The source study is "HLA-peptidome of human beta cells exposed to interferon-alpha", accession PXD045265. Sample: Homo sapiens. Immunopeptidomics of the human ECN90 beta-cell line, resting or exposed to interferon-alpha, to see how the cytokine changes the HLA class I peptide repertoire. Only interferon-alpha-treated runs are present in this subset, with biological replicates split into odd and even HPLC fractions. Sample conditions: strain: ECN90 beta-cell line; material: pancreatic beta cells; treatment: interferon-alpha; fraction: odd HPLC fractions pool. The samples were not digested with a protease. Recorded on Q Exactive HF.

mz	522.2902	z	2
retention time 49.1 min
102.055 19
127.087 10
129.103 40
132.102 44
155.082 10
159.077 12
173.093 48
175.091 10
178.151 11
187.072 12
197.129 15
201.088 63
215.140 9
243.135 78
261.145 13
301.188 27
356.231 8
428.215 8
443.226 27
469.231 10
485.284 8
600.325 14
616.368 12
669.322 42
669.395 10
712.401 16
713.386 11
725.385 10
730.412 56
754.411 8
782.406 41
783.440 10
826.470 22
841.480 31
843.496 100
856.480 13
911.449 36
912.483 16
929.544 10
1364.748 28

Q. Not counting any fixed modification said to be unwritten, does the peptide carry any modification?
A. Nope.

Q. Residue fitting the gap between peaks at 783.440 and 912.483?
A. Observed difference: 129.043. Matching residue: glutamate (E). Residue mass: 129.043.

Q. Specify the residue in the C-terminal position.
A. L/I = leucine or isoleucine.

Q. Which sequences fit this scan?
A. AEINKLNEL
Chance of being right: 0.99

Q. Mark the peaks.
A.
  843.496 y7
  243.135 y2-18
  201.088 b2
  730.412 y6
  173.093 a2
  132.102 y1
  826.470 y7-17
  102.055 immonium E
  712.401 y6-18
  912.483 b8
  261.145 y2
  616.368 y5
  713.386 y6-17
  783.440 b7
  669.395 b6
  356.231 int(INK)
  428.215 b4

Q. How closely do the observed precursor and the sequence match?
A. The calculated m/z is 522.2902, so the error is 0.0 ppm.

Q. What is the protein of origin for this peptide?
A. GRIP and coiled-coil domain-containing protein 2 (GCC2, Q8IWJ2), residues 268 to 276.

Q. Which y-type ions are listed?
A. y1, y2, y5, y6 and y7.